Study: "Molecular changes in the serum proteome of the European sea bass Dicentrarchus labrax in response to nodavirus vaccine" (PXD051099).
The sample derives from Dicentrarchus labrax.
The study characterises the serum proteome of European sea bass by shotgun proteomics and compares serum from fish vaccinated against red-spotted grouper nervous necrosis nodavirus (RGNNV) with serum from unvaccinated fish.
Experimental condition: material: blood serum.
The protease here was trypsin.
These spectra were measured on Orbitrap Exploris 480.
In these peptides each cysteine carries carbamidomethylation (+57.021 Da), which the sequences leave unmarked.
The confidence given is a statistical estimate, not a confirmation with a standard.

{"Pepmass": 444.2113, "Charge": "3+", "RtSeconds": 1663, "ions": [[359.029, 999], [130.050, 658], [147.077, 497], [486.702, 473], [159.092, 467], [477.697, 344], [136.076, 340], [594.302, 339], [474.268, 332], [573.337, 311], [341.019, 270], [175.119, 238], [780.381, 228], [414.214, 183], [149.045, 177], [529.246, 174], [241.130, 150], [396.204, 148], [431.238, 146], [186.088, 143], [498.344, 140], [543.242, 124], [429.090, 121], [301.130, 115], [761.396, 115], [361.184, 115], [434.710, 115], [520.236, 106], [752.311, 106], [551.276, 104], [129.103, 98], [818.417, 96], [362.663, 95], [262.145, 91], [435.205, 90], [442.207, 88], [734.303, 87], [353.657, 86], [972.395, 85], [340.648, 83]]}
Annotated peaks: y1+ +Q at 147.08, b6+ at 752.31, b8+ +YG at 972.40, b8++ at 486.70, b9++ +L at 543.24, y1-NH3+ at 130.05, b6-H2O+ at 734.30, b8-H2O++ at 477.70, imm Y at 136.08
Peptide: EYHQGHYGLVQ [65%] / something unlisted [35%]
Neutral mass: 1329.612 Da